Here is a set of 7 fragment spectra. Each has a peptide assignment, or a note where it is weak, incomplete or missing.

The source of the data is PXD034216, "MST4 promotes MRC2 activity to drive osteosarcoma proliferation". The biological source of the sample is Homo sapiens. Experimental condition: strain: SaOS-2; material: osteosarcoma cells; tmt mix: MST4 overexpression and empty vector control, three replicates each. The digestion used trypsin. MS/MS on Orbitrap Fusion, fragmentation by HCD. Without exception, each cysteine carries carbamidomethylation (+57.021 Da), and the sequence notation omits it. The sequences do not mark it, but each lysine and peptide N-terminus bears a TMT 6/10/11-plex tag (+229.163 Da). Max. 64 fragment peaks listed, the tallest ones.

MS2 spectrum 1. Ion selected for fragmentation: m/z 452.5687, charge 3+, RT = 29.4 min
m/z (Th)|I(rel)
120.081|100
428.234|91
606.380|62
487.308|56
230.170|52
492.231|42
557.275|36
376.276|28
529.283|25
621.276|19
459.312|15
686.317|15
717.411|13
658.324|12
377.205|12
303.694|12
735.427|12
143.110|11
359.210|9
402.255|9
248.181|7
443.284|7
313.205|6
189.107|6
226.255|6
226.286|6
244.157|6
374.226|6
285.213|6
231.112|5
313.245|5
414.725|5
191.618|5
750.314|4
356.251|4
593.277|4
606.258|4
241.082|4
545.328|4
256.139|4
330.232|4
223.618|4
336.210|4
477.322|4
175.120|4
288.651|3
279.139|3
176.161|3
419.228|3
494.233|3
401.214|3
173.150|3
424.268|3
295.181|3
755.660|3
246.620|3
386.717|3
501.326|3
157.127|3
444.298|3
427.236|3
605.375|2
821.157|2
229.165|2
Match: M[Oxidation]DEEFT[Dehydrated]K
ID confidence: 90%
Measured neutral mass: 1354.684 Da | Stretches of unproven order: none
Peak annotations: 120.081: imm F; 230.170: whole tag; 231.112: int FT[Dehydrated]; 295.181: y3-NH3 2+; 303.694: y3 2+; 359.210: y4-H2O 2+; 376.276: y1; 377.205: b1; 428.234: b2-CH4SO; 459.312: y2; 492.231: b2; 557.275: b3-CH4SO; 593.277: a3; 606.380: y3; 621.276: b3; 686.317: b4-CH4SO; 717.411: y4-H2O; 735.427: y4; 750.314: b4

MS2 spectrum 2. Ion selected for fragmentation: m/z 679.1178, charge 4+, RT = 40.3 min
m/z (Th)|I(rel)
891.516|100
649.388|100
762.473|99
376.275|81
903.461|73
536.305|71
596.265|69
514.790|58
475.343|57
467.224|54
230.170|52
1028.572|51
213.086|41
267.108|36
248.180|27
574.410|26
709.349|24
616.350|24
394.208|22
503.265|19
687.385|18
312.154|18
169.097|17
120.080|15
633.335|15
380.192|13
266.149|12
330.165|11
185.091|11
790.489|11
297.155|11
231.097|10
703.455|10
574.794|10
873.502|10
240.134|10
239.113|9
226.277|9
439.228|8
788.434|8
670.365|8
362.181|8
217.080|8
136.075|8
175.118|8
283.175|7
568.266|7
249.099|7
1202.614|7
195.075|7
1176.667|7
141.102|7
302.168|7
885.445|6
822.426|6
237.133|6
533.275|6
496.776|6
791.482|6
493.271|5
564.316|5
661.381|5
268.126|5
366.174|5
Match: GSELATDPPAQPAAPSTTSEVVK with an M+2 precursor
ID confidence: 98%
From protein: Membrane-associated phosphatidylinositol transfer protein 1 (PITPNM1, O00562) | Measured neutral mass: 2712.442 Da (M+2 peak) | Stretches of unproven order: G1-E3, P8-A14, P15-T18
Peak annotations: 230.170: whole tag; 240.134: int PAA; 266.149: int PPA; 297.155: int PAQ; 312.154: int SEL-H2O; 330.165: int SEL; 376.275: y1; 394.208: int PPAQ; 475.343: y2; 503.265: b3; 574.410: y3; 616.350: b4; 687.385: b5; 703.455: y4; 788.434: b6; 790.489: y5; 885.445: b7-H2O; 903.461: b7; 1176.667: y9

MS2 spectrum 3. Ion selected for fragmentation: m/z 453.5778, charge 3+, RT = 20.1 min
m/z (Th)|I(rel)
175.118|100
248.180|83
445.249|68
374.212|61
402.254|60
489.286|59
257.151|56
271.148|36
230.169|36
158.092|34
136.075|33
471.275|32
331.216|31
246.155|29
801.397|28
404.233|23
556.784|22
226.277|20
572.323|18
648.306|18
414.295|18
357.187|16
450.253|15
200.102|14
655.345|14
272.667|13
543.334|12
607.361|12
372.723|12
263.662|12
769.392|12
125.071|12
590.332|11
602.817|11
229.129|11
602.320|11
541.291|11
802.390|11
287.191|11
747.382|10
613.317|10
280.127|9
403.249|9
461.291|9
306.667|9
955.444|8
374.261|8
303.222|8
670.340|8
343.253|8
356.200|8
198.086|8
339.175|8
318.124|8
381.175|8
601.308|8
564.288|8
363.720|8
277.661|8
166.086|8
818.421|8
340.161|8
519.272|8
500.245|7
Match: TASTNN[Ammonia-loss]IAQAR
ID confidence: 45%
Other possibilities: TASTN[Ammonia-loss]NIAQAR, 25%
Localization is not certain.
Measured neutral mass: 1357.712 Da
Peak annotations for the leading candidate: 158.092: y1-NH3; 175.118: y1; 200.102: int AQ; 229.129: y2-NH3; 230.169: whole tag; 246.155: y2; 303.222: a1; 331.216: b1; 356.200: y3-H2O; 357.187: y3-NH3; 374.212: y3; 374.261: a2; 402.254: b2; 445.249: y4; 461.291: a3; 471.275: b3-H2O; 489.286: b3; 572.323: b4-H2O; 590.332: b4; 655.345: y6; 769.392: y7; 801.397: b6

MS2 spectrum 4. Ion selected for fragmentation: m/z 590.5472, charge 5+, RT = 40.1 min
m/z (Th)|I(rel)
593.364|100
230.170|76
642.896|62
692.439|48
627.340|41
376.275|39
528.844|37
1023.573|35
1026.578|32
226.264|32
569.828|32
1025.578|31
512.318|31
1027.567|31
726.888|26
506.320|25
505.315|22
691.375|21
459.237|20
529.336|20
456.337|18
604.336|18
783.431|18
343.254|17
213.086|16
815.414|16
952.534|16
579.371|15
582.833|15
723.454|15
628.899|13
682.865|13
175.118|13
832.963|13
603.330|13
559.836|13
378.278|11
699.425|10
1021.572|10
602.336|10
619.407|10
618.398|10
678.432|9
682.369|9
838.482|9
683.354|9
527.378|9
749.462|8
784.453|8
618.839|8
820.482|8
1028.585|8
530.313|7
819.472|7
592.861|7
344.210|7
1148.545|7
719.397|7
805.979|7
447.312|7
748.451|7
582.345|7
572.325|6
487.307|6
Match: IIAGDKEVVIAQN[Deamidated]DKHTGPVR
ID confidence: 95%
From protein: Protein transport protein Sec31A (SEC31A, O94979) | Measured neutral mass: 2947.700 Da | Stretches of unproven order: G4-D5, K15-V20
Peak annotations: 175.118: y1; 230.170: whole tag; 343.254: b1; 456.337: b2; 487.307: int KE; 512.318: y7 2+; 527.378: b3; 528.844: b6 2+; 530.313: int GDK; 569.828: y8 2+; 593.364: b7 2+; 602.336: int DKE; 627.340: y9 2+; 642.896: b8 2+; 682.369: y10-H2O 2+; 682.865: y10-NH3 2+; 691.375: y10 2+; 692.439: b9 2+; 699.425: b5; 726.888: y11 2+; 783.431: y12 2+; 832.963: y13 2+

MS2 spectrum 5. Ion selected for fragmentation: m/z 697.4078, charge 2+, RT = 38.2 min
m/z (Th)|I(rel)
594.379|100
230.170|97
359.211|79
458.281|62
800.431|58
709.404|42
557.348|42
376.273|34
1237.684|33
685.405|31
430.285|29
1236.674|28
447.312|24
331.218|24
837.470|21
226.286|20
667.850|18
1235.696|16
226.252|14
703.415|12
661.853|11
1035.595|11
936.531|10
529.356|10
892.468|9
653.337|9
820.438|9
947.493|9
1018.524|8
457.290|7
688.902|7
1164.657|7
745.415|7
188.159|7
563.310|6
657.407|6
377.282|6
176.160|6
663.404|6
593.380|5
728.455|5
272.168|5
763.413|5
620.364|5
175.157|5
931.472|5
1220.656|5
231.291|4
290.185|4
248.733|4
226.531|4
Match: EVVQN[Deamidated]FAK
ID confidence: 99%
From protein: Coactosin-like protein (COTL1, Q14019) | Measured neutral mass: 1392.801 Da | Stretches of unproven order: none
Peak annotations: 230.170: whole tag; 331.218: a1; 359.211: b1; 376.273: y1; 430.285: a2; 447.312: y2; 458.281: b2; 529.356: a3; 557.348: b3; 594.379: y3; 657.407: a4; 685.405: b4; 688.902: p-NH3 2+; 709.404: y4; 800.431: b5; 820.438: y5-NH3; 837.470: y5; 936.531: y6; 947.493: b6; 1018.524: b7; 1035.595: y7

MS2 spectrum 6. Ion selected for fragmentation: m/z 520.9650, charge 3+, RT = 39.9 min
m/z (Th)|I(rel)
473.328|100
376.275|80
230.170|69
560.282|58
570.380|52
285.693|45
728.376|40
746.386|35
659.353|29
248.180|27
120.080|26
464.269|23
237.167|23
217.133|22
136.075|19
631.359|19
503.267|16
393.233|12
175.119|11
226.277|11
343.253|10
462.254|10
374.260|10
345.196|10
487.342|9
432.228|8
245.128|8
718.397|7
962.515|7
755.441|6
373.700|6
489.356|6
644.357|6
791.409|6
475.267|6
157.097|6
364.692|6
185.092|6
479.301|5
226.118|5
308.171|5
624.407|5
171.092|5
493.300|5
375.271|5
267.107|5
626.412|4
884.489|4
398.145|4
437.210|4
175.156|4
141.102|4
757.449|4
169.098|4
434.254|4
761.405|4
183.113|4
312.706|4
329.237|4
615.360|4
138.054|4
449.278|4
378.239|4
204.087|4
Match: DSAGVSPFPPK with an M+1 precursor
ID confidence: 99%
From protein: Protein PRRC2A (PRRC2A, P48634) | Measured neutral mass: 1559.873 Da (M+1 peak) | Stretches of unproven order: P7-F8
Peak annotations: 120.080: imm F; 157.097: int GV; 185.092: int SP; 217.133: int PF-CO; 230.170: whole tag; 237.167: y2 2+; 245.128: int PF; 285.693: y3 2+; 345.196: b1; 376.275: y1; 432.228: b2; 473.328: y2; 475.267: a3; 503.267: b3; 560.282: b4; 570.380: y3; 631.359: a5; 659.353: b5; 728.376: b6-H2O; 746.386: b6

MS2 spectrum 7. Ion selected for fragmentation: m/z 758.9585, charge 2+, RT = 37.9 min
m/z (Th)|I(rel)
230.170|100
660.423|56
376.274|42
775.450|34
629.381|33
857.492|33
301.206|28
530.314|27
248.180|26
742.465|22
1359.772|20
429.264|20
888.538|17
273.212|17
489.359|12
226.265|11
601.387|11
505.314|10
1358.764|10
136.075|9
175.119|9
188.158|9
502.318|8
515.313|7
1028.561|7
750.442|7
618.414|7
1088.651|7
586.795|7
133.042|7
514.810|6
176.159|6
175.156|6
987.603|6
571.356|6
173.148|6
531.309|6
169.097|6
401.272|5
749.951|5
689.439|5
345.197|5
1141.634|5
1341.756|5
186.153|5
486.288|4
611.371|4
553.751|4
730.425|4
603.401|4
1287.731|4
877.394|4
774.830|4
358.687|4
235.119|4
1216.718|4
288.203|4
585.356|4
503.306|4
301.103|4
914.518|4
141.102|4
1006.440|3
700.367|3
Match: AQTVLN[Deamidated]GNLK
ID confidence: 99%
From protein: RecQ-like DNA helicase BLM (BLM, P54132) | Measured neutral mass: 1515.902 Da | Stretches of unproven order: none
Peak annotations: 230.170: whole tag; 273.212: a1; 301.206: b1; 376.274: y1; 401.272: a2; 429.264: b2; 489.359: y2; 502.318: a3; 530.314: b3; 601.387: a4; 603.401: y3; 611.371: b4-H2O; 629.381: b4; 660.423: y4; 742.465: b5; 749.951: p-H2O 2+; 750.442: p-NH3 2+; 775.450: y5; 857.492: b6; 888.538: y6; 914.518: b7; 987.603: y7; 1028.561: b8; 1088.651: y8; 1141.634: b9; 1216.718: y9